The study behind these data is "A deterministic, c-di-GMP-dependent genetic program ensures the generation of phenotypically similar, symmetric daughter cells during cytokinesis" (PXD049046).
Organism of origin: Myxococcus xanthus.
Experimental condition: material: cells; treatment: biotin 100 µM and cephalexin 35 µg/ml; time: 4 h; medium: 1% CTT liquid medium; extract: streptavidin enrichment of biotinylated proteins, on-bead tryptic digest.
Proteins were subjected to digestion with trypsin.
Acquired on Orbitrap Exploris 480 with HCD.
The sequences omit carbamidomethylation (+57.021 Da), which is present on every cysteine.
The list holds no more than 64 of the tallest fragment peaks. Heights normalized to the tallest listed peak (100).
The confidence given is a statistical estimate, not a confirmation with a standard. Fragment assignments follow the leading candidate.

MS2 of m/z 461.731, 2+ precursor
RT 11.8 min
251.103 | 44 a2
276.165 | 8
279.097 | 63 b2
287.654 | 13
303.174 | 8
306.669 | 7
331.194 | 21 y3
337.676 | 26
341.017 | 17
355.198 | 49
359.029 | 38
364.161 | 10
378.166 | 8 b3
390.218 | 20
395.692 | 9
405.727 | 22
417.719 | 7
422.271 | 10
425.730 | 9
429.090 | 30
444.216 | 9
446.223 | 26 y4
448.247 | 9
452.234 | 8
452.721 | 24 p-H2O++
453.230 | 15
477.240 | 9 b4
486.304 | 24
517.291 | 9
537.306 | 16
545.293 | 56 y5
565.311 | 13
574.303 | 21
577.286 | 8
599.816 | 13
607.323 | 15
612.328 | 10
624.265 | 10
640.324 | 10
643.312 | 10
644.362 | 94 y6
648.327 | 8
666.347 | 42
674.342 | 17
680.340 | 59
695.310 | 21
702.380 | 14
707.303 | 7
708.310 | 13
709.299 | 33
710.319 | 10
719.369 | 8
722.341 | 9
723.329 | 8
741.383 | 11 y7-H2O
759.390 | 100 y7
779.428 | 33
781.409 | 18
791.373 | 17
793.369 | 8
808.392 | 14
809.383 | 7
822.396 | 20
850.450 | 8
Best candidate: YDVVDSPK
Chance of being right: 98%
PTMs: none
Elemental formula: C41H63N9O15
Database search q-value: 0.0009
Observed mass: 921.447 Da